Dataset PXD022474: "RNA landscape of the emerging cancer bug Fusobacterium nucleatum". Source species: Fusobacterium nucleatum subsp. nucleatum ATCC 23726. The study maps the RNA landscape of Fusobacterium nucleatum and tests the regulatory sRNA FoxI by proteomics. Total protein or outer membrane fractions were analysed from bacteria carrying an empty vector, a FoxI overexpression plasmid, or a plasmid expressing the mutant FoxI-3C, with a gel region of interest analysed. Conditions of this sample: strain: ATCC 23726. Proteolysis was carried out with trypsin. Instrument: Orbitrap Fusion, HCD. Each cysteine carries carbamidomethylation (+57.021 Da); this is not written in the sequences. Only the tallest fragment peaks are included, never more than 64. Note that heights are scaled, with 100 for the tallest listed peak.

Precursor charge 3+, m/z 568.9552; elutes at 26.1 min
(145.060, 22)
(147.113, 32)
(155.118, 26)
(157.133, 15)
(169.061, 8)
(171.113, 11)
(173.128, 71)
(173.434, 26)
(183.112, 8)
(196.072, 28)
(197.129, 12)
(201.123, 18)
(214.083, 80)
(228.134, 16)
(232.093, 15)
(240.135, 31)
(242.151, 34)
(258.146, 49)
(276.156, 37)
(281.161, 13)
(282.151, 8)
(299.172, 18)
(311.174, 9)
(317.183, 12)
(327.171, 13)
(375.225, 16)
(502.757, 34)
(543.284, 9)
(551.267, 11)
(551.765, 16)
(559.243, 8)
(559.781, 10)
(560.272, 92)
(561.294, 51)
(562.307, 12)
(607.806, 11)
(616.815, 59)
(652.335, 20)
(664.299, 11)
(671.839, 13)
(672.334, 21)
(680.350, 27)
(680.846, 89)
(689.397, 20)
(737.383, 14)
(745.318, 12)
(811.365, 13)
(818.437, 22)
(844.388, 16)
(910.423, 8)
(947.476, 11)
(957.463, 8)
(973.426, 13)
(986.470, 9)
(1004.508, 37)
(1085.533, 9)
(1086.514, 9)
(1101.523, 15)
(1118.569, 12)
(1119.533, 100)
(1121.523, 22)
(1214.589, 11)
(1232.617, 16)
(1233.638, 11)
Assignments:
  147.11 y1 +K
  276.16 y2 +E
  375.23 y3 +V
  561.29 y4 +W
  689.40 y5 +K
  818.44 y6 +E
  947.48 y7 +E
  1004.51 y8 +G
  502.76 y8^2+
  1119.53 y9 +N[Deamidated]
  560.27 y9^2+
  1232.62 y10 +L
  616.82 y10^2+
  652.34 y11^2+ +A
  680.85 y12^2+ +G
  737.38 y13^2+ +L
  145.06 b2 +GS
  232.09 b3 +S
  258.15 y2-H2O
  543.28 y4-H2O
  1101.52 y9-H2O
  551.27 y9-H2O^2+
  551.77 y9-NH3^2+
  1214.59 y10-H2O
  607.81 y10-H2O^2+
  671.84 y12-H2O^2+
  672.33 y12-NH3^2+
  214.08 b3-H2O
  327.17 b4-H2O
  171.11 int. LG
  173.13 int. SL-CO
  183.11 int. SL-H2O
  201.12 int. SL
  242.15 int. LGA
Peptide candidates:
1. GSSLGALN[Deamidated]GEEKWVEK, high, 99%
Modified residues: deamidation on N8; Calculated mass: 1703.8366 Da; Mass error: +4.2 ppm; Intensity explained: 71%; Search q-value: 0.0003; Protein: Elongation factor Tu (tuf, Q8R603); Protein's organism: Fusobacterium nucleatum; Residues the ladder does not order: G1-S2